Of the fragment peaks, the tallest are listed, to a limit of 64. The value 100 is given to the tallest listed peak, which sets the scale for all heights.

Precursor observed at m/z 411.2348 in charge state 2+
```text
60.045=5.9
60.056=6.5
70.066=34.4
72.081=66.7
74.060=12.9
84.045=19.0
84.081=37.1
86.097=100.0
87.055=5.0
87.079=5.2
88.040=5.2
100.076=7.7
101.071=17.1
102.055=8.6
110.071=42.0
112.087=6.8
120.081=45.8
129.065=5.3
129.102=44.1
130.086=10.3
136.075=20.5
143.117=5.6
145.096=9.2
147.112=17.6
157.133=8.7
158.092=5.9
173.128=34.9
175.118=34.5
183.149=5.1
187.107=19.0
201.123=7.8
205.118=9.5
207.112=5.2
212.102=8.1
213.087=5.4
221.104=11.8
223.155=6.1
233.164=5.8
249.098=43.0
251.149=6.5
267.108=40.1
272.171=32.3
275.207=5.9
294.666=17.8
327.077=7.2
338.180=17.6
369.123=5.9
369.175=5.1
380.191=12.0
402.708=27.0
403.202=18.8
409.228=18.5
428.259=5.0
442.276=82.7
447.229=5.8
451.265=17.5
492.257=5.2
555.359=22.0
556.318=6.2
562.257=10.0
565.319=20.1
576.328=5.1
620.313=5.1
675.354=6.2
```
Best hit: EHIPLGR (likely)
Precursor neutral mass: 820.455 Da
Marked peaks:
175.12	y1
442.28	y4
555.36	y5
267.11	b2
380.19	b3
158.09	y1-NH3
249.10	b2-H2O
102.06	a1
70.07	imm(P)
84.05	imm(E-H2O)
86.10	imm(L/I)
110.07	imm(H)
112.09	imm(R-NH3)

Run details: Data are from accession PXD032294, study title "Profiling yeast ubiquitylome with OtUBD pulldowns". The sample originates from Saccharomyces cerevisiae. Conditions of this sample: material: whole cell lysate, affinity pulldown eluate; medium: YPD; time: mid-exponential phase. Enzyme used for proteolysis: trypsin. MS instrument: Q Exactive.